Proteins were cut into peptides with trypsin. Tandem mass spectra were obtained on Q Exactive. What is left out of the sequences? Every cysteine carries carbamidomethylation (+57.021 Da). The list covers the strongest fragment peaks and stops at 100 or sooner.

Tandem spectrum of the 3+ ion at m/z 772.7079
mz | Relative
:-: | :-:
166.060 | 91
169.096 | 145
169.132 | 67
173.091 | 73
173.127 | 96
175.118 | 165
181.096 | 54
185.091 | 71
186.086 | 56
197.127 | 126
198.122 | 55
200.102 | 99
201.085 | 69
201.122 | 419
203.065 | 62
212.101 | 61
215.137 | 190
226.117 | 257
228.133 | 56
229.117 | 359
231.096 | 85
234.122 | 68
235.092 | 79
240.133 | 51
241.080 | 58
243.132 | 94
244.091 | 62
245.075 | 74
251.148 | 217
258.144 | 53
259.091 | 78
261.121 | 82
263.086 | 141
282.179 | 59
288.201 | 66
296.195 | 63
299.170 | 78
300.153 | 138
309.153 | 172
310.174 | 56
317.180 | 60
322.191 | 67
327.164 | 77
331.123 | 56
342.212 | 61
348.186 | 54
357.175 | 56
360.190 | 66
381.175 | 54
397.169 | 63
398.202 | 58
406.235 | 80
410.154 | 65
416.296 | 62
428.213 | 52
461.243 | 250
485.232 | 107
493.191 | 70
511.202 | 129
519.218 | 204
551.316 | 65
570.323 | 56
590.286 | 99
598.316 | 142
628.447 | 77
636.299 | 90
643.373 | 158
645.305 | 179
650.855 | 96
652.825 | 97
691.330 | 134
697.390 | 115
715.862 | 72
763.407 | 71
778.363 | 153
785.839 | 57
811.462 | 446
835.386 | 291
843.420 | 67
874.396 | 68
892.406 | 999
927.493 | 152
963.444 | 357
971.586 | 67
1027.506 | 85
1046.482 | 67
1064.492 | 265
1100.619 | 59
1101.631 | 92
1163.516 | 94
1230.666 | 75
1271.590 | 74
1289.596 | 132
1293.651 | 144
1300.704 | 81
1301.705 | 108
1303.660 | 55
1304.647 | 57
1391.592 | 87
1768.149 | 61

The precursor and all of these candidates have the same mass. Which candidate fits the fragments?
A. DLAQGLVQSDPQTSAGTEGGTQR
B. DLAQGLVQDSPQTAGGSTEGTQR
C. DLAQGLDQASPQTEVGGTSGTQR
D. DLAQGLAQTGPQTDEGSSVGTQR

Which one? B, DLAQGLVQDSPQTAGGSTEGTQR. Per candidate, the matched b and y ions number 13 for A, 18 for B, 7 for C and 7 for D.

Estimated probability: 0.99
Fragment assignments:
- y(9), 892.406
- a(2), 201.122
- b(2), 229.117
- y(10), 963.444
- y(8), 835.386
- y(11), 1064.492
- int(PQ), 226.117
- y(4), 461.243
- y(13)(2+), 645.305
- int(PQT-18), 309.153
- y(1), 175.118
- y(7), 778.363
- b(6), 598.316
- b(3), 300.153
- y(6), 691.330
- y(13), 1289.596
- b(7), 697.390
- b(5), 485.232
- int(AQ), 200.102
- y(5), 590.286
- y(13)-18(2+), 636.299
- int(TE), 231.096
- b(10), 1027.506
- int(QGL), 299.170
- int(PQT), 327.164
- y(13)-18, 1271.590
- int(TA), 173.091
- int(SP), 185.091
- y(9)-18, 874.396
- y(11)-18, 1046.482
- int(DS), 203.065
- int(QD), 244.091
- int(PQTA), 398.202
- int(VQ), 228.133
- int(QDS), 331.123
- int(QG), 186.086
- a(6), 570.323
- int(PQ-28), 198.122
- y(7)-17(2+), 381.175
- b(4), 428.213
Probable co-eluting peptide: KSPPADTFSSDEELPAPVVSNK/3 at m/z 772.39, with y(3) 348.186, y(6) 643.373, y(8) 811.462, b(13) 1391.592